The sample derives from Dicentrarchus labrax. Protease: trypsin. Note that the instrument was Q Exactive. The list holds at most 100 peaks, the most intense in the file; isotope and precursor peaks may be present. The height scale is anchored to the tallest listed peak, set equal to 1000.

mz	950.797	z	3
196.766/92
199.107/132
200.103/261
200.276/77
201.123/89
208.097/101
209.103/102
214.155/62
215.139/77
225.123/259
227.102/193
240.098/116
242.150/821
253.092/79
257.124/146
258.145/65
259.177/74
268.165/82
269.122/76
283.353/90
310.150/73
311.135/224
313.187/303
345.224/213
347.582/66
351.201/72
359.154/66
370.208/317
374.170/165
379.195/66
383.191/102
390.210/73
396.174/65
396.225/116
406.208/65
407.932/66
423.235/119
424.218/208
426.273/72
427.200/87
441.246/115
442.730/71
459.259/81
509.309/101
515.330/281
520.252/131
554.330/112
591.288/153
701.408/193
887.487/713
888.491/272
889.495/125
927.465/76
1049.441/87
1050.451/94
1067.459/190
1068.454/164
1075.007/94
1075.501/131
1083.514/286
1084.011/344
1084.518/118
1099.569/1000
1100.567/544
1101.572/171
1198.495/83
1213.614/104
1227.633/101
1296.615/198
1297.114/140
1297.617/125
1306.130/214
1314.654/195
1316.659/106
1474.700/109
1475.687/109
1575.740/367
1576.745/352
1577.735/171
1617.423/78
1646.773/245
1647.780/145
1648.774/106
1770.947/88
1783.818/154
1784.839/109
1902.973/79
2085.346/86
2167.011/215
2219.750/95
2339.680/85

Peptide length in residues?
25 residues.

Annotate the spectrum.
345.22 is y_3+ +AVR, 515.33 is y_5+ +GI, 701.41 is y_6+ +W, 887.49 is y_7+ +W, 1099.57 is y_9+ +PD, 1227.63 is y_10+ +Q, 1314.65 is y_11+ +S, 1474.70 is y_12+ +C[Carbamidomethyl], 1575.74 is y_13+ +T, 1646.77 is y_14+ +A, 1783.82 is y_15+ +H, 1083.51 is y_19++, 242.15 is b_2+ +LQ, 370.21 is b_3+ +Q, 441.25 is b_4+ +A, 554.33 is b_5+ +L, 1075.01 is y_19-NH3++, 1296.62 is y_23-NH3++, 225.12 is b_2-NH3+, 423.24 is b_4-H2O+, 424.22 is b_4-NH3+, 214.16 is a_2+, 200.10 is int. QA, 209.10 is int. HA, 253.09 is int. DH, 257.12 is int. QQ, 268.17 is int. PVA, 310.15 is int. HAT, 313.19 is int. QAL, 383.19 is int. PVAD, 520.25 is int. PVADH, 591.29 is int. PVADHA, 888.49 is y_7+ 13C, 889.50 is y_7+ 13C2, 1075.50 is y_19-NH3++ 13C, 1084.01 is y_19++ 13C, 1084.52 is y_19++ 13C2, 1100.57 is y_9+ 13C, 1101.57 is y_9+ 13C2, 1297.11 is y_23-NH3++ 13C, 1297.62 is y_23-NH3++ 13C2, 1576.75 is y_13+ 13C, 1577.74 is y_13+ 13C2, 1647.78 is y_14+ 13C, 1648.77 is y_14+ 13C2

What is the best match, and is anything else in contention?
LQQALMPVADHATC[Carbamidomethyl]SQPDWWGIAVR (almost certain)

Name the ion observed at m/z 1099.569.
m/z 1099.569 is identified as y_9+, representing the last 9 residues (PDWWGIAVR), charge 1+.

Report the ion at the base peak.
The ion at m/z 1099.569 is y_9+, corresponding to the last 9 residues (PDWWGIAVR), charge 1+.

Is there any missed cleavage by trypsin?
No.